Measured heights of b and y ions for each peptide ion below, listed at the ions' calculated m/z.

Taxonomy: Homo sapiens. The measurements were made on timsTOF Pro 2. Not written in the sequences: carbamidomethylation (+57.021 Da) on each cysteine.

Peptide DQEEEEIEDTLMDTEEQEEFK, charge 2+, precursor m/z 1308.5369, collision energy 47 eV
{294.181, 68%} <y2>
{373.135, 36%} <b3>
{423.224, 72%} <y3>
{502.178, 48%} <b4>
{552.266, 77%} <y4>
{631.221, 45%} <b5>
{680.325, 100%} <y5>
{760.263, 38%} <b6>
{809.368, 81%} <y6>
{873.347, 84%} <b7>
{938.410, 39%} <y7>
{1002.390, 55%} <b8>
{1039.458, 49%} <y8>
{1117.417, 41%} <b9>
{1154.485, 33%} <y9>
{1218.464, 36%} <b10>
{1285.525, 41%} <y10>
{1331.548, 16%} <b11>
{1398.609, 35%} <y11>

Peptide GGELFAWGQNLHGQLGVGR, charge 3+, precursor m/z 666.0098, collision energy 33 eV
{244.093, 97%} <b3>
{357.177, 55%} <b4>
{388.230, 41%} <y4>
{412.230, 42%} <y8^2>
{501.314, 42%} <y5>
{504.245, 51%} <b5>
{525.794, 22%} <y10^2>
{575.282, 56%} <b6>
{589.823, 58%} <y11^2>
{618.334, 62%} <y12^2>
{629.373, 17%} <y6>
{686.394, 24%} <y7>
{711.373, 85%} <y13^2>
{746.892, 53%} <y14^2>
{761.362, 33%} <b7>
{818.383, 29%} <b8>
{820.426, 100%} <y15^2>
{823.453, 44%} <y8>
{876.968, 48%} <y16^2>
{941.490, 9%} <y17^2>
{1050.580, 9%} <y10>
{1178.639, 9%} <y11>

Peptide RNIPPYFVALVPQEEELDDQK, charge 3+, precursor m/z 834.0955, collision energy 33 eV
{275.171, 12%} <y2>
{371.206, 10%} <b6^2>
{384.235, 10%} <b3>
{390.198, 4%} <y3>
{444.740, 12%} <b7^2>
{481.288, 15%} <b4>
{494.274, 25%} <b8^2>
{529.793, 100%} <b9^2>
{586.335, 22%} <b10^2>
{615.778, 63%} <y10^2>
{635.869, 26%} <b11^2>
{665.312, 6%} <y11^2>
{684.395, 10%} <b12^2>
{741.404, 4%} <b6>
{812.946, 9%} <b14^2>
{876.395, 5%} <y7>
{888.473, 10%} <b7>
{987.541, 2%} <b8>
{1058.578, 6%} <b9>
{1171.662, 2%} <b10>
{1230.548, 6%} <y10>
{1270.731, 5%} <b11>
{1329.617, 7%} <y11>

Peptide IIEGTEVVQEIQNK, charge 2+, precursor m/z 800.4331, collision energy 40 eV
{261.156, 56%} <y2>
{389.214, 100%} <y3>
{413.239, 72%} <b4>
{502.298, 77%} <y4>
{514.287, 18%} <b5>
{631.341, 49%} <y5>
{643.330, 18%} <b6>
{742.398, 18%} <b7>
{759.400, 16%} <y6>
{858.468, 21%} <y7>
{957.536, 16%} <y8>
{1086.579, 44%} <y9>
{1098.568, 18%} <b10>
{1244.648, 36%} <y11>

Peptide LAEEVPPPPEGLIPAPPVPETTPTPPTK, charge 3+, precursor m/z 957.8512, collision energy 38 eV
{314.171, 19%} <b3>
{442.266, 21%} <y4>
{443.214, 55%} <b4>
{534.782, 53%} <y10^2>
{542.282, 92%} <b5>
{584.316, 31%} <y11^2>
{639.335, 37%} <b6>
{640.366, 6%} <y6>
{681.369, 100%} <y13^2>
{736.388, 7%} <b7>
{765.414, 58%} <y15^2>
{821.956, 30%} <y16^2>
{842.462, 6%} <y8>
{1068.557, 9%} <y10>
{1068.583, 24%} <y21^2>
{1165.636, 7%} <y23^2>
{1229.641, 14%} <b12>
{1361.731, 6%} <y13>
{1510.815, 8%} <b15>

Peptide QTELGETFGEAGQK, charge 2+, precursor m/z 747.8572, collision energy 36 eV
{230.114, 27%} <b2>
{332.193, 60%} <y3>
{359.156, 100%} <b3>
{403.230, 36%} <y4>
{472.240, 56%} <b4>
{532.273, 56%} <y5>
{589.294, 51%} <y6>
{658.304, 42%} <b6>
{736.362, 53%} <y7>
{759.352, 33%} <b7>
{837.410, 53%} <y8>
{1023.474, 28%} <y10>
{1136.558, 27%} <y11>
{1265.601, 14%} <y12>

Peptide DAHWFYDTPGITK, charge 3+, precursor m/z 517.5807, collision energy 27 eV
{248.160, 43%} <y2>
{258.163, 100%} <y5^2>
{324.130, 52%} <b3>
{361.245, 42%} <y3>
{418.266, 70%} <y4>
{510.210, 57%} <b4>
{515.319, 88%} <y5>
{616.366, 23%} <y6>
{657.278, 36%} <b5>
{731.393, 52%} <y7>
{820.341, 10%} <b6>
{935.368, 25%} <b7>
{1190.490, 20%} <b10>

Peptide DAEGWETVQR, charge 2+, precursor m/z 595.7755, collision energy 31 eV
{303.178, 58%} <y2>
{316.114, 37%} <b3>
{373.135, 33%} <b4>
{402.246, 32%} <y3>
{503.294, 67%} <y4>
{632.336, 100%} <y5>
{688.257, 8%} <b6>
{789.305, 18%} <b7>
{818.416, 39%} <y6>
{875.437, 47%} <y7>
{1004.480, 19%} <y8>

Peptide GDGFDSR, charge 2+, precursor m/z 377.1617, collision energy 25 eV
{262.151, 32%} <y2>
{377.146, 18%} <b4>
{377.178, 100%} <y3>
{524.246, 19%} <y4>
{581.268, 41%} <y5>
{696.295, 10%} <y6>